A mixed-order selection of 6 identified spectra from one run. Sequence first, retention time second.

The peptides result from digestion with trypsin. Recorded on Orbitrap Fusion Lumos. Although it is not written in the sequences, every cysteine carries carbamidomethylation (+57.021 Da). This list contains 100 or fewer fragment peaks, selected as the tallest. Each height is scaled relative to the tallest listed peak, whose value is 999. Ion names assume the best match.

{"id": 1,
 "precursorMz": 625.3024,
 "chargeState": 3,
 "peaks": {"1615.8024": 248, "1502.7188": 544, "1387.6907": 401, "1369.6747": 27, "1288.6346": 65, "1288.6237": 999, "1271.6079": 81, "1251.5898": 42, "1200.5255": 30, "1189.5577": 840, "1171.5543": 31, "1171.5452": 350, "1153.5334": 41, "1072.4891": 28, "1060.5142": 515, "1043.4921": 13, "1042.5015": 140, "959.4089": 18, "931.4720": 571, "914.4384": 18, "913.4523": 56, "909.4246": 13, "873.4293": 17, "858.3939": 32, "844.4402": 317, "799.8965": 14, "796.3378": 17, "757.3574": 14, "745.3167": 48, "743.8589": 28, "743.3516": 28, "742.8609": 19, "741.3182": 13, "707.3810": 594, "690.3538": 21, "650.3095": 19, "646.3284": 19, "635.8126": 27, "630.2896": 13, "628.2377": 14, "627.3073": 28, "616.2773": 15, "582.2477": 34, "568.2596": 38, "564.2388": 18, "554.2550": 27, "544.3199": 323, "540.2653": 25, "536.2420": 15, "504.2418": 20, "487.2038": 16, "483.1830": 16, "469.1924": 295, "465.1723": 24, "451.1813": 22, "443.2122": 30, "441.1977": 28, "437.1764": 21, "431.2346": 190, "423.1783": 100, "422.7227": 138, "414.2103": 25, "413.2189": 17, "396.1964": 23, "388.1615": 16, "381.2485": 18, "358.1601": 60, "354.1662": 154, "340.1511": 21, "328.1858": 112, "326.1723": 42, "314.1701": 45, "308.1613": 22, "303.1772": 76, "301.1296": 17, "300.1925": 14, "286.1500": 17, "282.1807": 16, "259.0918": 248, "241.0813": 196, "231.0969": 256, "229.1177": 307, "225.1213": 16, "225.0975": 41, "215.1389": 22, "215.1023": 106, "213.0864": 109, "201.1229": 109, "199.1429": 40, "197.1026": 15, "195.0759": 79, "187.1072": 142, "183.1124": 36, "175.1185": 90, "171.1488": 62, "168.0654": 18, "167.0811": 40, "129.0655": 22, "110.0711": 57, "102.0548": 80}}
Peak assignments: y10 = 1288.6237, y9 = 1189.5577, y5 = 707.3810, y7 = 931.4720, y12 = 1502.7188, y8 = 1060.5142, y11 = 1387.6907, y9-H2O = 1171.5452, y4 = 544.3199, y6 = 844.4402, int. LD = 229.1177, b4-H2O = 469.1924, a2 = 231.0969, y13 = 1615.8024, b2 = 259.0918, b2-H2O = 241.0813, y3 = 431.2346, b3-H2O = 354.1662, int. DV-CO = 187.1072, y8-H2O = 1042.5015, y6++ = 422.7227, int. LDV = 328.1858, int. LD-CO = 201.1229, int. DV = 215.1023, y1 = 175.1185, y10-NH3 = 1271.6079, a1 = 102.0548, y2 = 303.1772, int. VV-CO = 171.1488, int. ELD = 358.1601, imm(H) = 110.0711, int. DVV = 314.1701, int. SH = 225.0975, int. VV = 199.1429, b5-H2O = 568.2596, int. DVVE = 443.2122, y12-NH3++ isotope = 743.8589, y12-NH3++ = 743.3516, y10-H2O++ = 635.8126, y11-H2O = 1369.6747, y3-NH3 = 414.2103, y5-NH3 = 690.3538, int. ELD-H2O = 340.1511, y12-H2O++ = 742.8609, y7-NH3 = 914.4384, y2-NH3 = 286.1500, int. HY = 301.1296, b4 = 487.2038, int. SHY = 388.1615, int. EESH = 483.1830, int. SH-CO = 197.1026, y13-NH3++ = 799.8965, y8-NH3 = 1043.4921
Likeliest peptide: EELDVVEESHYIQQR
Probability: 0.99
RT: 9.3 min

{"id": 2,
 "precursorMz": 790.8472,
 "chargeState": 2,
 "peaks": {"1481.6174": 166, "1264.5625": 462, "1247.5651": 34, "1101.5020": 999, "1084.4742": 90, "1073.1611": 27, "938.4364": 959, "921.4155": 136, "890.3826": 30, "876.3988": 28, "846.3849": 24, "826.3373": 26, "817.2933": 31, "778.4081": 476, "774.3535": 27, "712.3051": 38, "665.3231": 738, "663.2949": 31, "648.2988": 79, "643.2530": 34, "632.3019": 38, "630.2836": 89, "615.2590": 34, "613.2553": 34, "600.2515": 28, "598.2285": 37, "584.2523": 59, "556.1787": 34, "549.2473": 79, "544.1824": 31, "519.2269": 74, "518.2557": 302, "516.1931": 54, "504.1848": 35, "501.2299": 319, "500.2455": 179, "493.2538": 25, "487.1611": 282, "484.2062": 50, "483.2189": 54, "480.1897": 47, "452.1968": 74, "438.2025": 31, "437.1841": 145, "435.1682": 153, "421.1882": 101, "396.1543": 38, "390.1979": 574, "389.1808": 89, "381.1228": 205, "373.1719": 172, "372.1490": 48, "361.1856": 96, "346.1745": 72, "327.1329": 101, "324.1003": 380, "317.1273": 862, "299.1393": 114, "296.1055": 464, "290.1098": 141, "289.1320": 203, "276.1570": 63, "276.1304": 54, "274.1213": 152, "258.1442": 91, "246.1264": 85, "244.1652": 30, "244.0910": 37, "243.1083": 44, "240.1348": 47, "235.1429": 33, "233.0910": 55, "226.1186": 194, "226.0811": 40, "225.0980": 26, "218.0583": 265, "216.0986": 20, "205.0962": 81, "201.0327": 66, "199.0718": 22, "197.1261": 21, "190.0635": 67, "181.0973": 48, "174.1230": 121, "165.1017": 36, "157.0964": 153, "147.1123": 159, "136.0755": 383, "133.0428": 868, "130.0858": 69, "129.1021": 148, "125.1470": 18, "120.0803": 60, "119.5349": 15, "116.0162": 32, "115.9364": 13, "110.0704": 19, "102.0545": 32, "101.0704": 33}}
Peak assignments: y8 = 1101.5020, y7 = 938.4364, imm(C(cam)) = 133.0428, b3 = 317.1273, y5 = 665.3231, y3 = 390.1979, y6 = 778.4081, int. CY-CO = 296.1055, y9 = 1264.5625, imm(Y) = 136.0755, int. CY = 324.1003, y4-NH3 = 501.2299, y4 = 518.2557, int. CYY = 487.1611, int. GC = 218.0583, int. GCY = 381.1228, a3 = 289.1320, y4-H2O = 500.2455, y3-NH3 = 373.1719, y11 = 1481.6174, y1 = 147.1123, b2 = 157.0964, int. CL = 274.1213, a2 = 129.1021, int. YCL = 437.1841, y7-NH3 = 921.4155, int. YY-CO = 299.1393, int. YY = 327.1329, int. CLF = 421.1882, y2-H2O = 258.1442, y8-NH3 = 1084.4742, int. CL-CO = 246.1264, int. CLFQ = 549.2473, y5-NH3 = 648.2988, a4 = 452.1968, y1-NH3 = 130.0858, int. GC-CO = 190.0635, y2 = 276.1570, imm(F) = 120.0803, int. YCLF = 584.2523, int. QNE = 372.1490, b4 = 480.1897, int. QN = 243.1083, int. NE-H2O = 226.0811, int. NE = 244.0910, b5 = 643.2530, a5 = 615.2590, imm(Q) = 101.0704, imm(E) = 102.0545, int. GCYY = 544.1824, int. YYCL = 600.2515, int. NE-CO = 216.0986
Likeliest peptide: VGCYYCLFQNEK
Probability: 0.99
RT: 10.7 min

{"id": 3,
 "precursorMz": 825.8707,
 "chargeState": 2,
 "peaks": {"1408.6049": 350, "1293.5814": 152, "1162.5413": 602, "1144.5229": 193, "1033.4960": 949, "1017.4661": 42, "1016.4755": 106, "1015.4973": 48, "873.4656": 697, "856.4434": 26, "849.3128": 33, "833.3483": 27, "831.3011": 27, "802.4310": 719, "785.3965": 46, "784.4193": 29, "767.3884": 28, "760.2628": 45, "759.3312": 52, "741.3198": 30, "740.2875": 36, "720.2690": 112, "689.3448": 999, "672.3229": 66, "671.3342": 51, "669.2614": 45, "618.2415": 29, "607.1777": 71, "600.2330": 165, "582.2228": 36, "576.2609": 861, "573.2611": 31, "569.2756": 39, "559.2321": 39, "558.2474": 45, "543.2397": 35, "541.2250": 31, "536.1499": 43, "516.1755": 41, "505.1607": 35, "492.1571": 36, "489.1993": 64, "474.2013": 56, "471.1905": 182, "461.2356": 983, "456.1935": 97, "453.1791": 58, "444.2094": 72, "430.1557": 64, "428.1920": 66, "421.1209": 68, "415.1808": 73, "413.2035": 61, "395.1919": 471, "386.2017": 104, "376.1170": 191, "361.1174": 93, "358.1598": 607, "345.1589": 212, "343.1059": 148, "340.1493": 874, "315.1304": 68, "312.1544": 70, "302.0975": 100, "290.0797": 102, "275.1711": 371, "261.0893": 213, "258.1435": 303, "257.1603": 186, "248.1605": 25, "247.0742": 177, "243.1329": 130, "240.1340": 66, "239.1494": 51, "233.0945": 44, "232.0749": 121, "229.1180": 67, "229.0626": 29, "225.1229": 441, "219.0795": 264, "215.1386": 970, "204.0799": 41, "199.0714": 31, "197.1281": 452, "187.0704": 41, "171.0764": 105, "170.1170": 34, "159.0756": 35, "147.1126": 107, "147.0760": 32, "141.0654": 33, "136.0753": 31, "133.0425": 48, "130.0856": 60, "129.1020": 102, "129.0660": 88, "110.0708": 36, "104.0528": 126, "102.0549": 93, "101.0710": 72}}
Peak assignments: y6 = 689.3448, y4 = 461.2356, a2 = 215.1386, y9 = 1033.4960, b3-H2O = 340.1493, y5 = 576.2609, y7 = 802.4310, y8 = 873.4656, b3 = 358.1598, y10 = 1162.5413, b2-H2O = 225.1229, y2 = 275.1711, y12 = 1408.6049, y2-NH3 = 258.1435, int. DM-CO = 219.0795, int. ME = 261.0893, int. CAL = 345.1589, y10-H2O = 1144.5229, int. DME = 376.1170, y2-H2O = 257.1603, b4-H2O = 471.1905, int. DM = 247.0742, b5-H2O = 600.2330, y11 = 1293.5814, int. ECA-H2O = 343.1059, b2 = 243.1329, imm(M) = 104.0528, int. CA = 232.0749, y1 = 147.1126, y9-NH3 = 1016.4755, y3-H2O = 386.2017, y1-H2O = 129.1020, int. EC = 290.0797, int. DGE = 302.0975, int. ECA = 361.1174, a1 = 102.0549, int. LDGE = 415.1808, y4-NH3 = 444.2094, imm(Q) = 101.0710, int. GEQ = 315.1304, int. MEC = 421.1209, int. LD = 229.1180, y6-NH3 = 672.3229, b4 = 489.1993, int. DGEQ = 430.1557, y1-NH3 = 130.0856, int. ECAL = 474.2013, y6-H2O = 671.3342, imm(C(cam)) = 133.0425, y7-NH3 = 785.3965, b6-H2O = 760.2628, y5-H2O = 558.2474, int. ME-CO = 233.0945, int. DMEC = 536.1499, int. GE = 187.0704, int. CA-CO = 204.0799, y5-NH3 = 559.2321, int. MECA = 492.1571, int. GE-CO = 159.0756, b7 = 849.3128, y10-NH3++ = 573.2611, y7-H2O = 784.4193, b5 = 618.2415, b7-H2O = 831.3011, y8-NH3 = 856.4434
Likeliest peptide: ELDMECALLDGEQK
Probability: 0.99
RT: 12.4 min

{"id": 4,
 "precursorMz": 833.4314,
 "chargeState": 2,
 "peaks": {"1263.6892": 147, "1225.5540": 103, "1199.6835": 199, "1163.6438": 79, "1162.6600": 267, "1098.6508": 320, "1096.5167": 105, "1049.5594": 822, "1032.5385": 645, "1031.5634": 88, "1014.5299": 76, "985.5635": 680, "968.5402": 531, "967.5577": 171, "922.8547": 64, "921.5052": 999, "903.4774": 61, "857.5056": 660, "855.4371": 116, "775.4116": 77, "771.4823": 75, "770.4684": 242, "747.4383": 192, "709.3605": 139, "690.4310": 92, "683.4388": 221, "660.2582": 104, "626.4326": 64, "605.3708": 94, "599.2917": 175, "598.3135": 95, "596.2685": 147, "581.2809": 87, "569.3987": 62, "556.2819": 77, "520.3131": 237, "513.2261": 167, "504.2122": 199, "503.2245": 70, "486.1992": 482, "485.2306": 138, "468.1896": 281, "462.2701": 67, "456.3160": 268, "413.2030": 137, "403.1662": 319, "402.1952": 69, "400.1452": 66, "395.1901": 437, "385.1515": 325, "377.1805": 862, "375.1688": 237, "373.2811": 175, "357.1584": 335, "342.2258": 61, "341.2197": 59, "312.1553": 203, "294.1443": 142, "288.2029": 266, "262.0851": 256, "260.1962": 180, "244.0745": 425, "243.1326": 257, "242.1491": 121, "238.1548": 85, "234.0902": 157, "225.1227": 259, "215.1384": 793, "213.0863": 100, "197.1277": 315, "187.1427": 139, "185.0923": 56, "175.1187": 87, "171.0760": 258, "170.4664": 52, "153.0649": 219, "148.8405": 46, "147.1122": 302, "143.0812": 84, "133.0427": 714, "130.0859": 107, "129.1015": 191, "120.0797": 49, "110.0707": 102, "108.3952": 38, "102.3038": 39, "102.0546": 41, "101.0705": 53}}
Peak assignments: y9 = 921.5052, y10 = 1049.5594, a2 = 215.1384, imm(C(cam)) = 133.0427, y10-CH4SO = 985.5635, y9-CH4SO = 857.5056, y10-NH3 = 1032.5385, b4-H2O = 486.1992, b3-H2O = 385.1515, y11-CH4SO = 1098.6508, b3 = 403.1662, y1 = 147.1122, y4-CH4SO = 456.3160, y11 = 1162.6600, b2-H2O = 225.1227, b2 = 243.1326, a3 = 375.1688, y4 = 520.3131, y7-CH4SO = 683.4388, b4 = 504.2122, y7 = 747.4383, y1-H2O = 129.1015, y2 = 260.1962, y3 = 373.2811, b5-H2O = 599.2917, y12 = 1263.6892, y1-NH3 = 130.0859, y6 = 690.4310, y10-H2O = 1031.5634, int. CTIQ = 503.2245, y5-CH4SO = 569.3987, imm(Q) = 101.0705, a1 = 102.0546
Likeliest peptide: EICTIQSSGGIM(ox)LLK
Probability: 0.99
RT: 11.7 min

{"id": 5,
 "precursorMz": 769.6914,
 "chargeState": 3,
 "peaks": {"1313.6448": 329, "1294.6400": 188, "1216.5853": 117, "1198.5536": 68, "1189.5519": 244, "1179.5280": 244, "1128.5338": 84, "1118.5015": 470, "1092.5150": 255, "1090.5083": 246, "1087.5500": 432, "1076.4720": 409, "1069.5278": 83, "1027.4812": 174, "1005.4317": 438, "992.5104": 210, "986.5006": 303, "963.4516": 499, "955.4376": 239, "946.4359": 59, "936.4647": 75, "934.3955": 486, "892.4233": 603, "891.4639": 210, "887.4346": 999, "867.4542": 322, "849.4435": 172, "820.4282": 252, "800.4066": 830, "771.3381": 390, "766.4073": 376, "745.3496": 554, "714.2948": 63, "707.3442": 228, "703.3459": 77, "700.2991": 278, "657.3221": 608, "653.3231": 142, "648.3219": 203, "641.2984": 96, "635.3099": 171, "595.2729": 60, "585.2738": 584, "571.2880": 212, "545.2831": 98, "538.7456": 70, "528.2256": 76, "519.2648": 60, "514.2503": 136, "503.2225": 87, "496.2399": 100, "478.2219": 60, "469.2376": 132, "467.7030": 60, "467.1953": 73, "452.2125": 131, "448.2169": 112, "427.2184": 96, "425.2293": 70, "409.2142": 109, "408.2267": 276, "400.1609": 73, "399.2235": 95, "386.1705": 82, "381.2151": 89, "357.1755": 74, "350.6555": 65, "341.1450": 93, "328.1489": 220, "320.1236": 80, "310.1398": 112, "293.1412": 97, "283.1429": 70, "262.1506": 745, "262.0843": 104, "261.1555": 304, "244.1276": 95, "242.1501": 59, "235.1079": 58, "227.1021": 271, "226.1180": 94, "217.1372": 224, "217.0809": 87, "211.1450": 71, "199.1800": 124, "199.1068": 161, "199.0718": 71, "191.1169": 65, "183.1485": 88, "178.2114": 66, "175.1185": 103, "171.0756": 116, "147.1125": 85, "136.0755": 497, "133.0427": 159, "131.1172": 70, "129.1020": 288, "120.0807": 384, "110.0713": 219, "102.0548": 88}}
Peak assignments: y2 = 262.1506, y5 = 585.2738, imm(Y) = 136.0755, y8 = 934.3955, b8 = 1118.5015, y9 = 1005.4317, y10 = 1076.4720, y7 = 771.3381, imm(F) = 120.0807, y6 = 700.2991, a8 = 1090.5083, y11 = 1189.5519, b7 = 955.4376, imm(H) = 110.0713, y4 = 448.2169, y1 = 175.1185, y5++ = 293.1412, b5 = 641.2984, y9++ = 503.2225, y7++ = 386.1705, b3 = 357.1755, int. DFH = 400.1609, y10++ = 538.7456, y6++ = 350.6555, y8++ = 467.7030, y11++ = 595.2729, b7++ = 478.2219, b2 = 242.1501
Likeliest peptide: LQDFHQWYLAAYADHADSR
Probability: 0.99
Probable co-eluting peptide: KPDQPSLTCTSEAFSSYFNK (3+), giving y1 = 147.1125, y2 = 261.1555, b4 = 469.2376, y4 = 571.2880, b6 = 653.3231, y6 = 745.3496, b7 = 766.4073, b8 = 867.4542, y7 = 892.4233, y8 = 963.4516, b9 = 1027.4812, b10 = 1128.5338, y10 = 1179.5280
RT: 11.2 min

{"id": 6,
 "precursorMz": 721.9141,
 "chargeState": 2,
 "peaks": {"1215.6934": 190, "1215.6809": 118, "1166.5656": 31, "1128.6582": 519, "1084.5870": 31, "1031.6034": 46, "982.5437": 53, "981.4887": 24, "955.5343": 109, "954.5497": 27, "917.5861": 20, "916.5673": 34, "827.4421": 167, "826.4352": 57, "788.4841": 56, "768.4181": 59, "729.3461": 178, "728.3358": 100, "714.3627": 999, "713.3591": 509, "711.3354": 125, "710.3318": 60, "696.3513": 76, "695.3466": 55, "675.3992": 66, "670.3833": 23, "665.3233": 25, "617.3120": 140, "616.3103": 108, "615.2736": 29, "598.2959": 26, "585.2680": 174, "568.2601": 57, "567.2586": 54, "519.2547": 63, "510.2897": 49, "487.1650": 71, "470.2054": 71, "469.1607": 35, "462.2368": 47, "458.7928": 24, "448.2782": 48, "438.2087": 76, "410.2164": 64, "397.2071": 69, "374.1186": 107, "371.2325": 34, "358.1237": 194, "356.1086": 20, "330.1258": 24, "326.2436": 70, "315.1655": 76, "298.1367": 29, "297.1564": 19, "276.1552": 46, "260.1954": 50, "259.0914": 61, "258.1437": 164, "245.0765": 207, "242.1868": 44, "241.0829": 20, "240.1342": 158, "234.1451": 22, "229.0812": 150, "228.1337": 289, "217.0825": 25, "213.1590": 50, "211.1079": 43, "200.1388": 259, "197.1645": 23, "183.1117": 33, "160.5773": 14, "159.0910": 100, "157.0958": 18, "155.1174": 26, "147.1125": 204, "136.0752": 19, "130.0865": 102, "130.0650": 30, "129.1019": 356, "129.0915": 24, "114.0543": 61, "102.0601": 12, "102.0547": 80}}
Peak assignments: y10 = 1128.6582, y1-H2O = 129.1019, b2 = 228.1337, a2 = 200.1388, y1 = 147.1125, y11 = 1215.6934, y1-NH3 = 130.0865, b3 = 315.1655, y6 = 675.3992, b7 = 768.4181, y7 = 788.4841, y2 = 260.1954, y4 = 448.2782, y9 = 1031.6034, y2-H2O = 242.1868, b2-NH3 = 211.1079, y8 = 916.5673, b3-NH3 = 298.1367, y8++ = 458.7928, b3-H2O = 297.1564
Likeliest peptide: NLSPDKINLSTLK
Probability: 0.99
RT: 9.4 min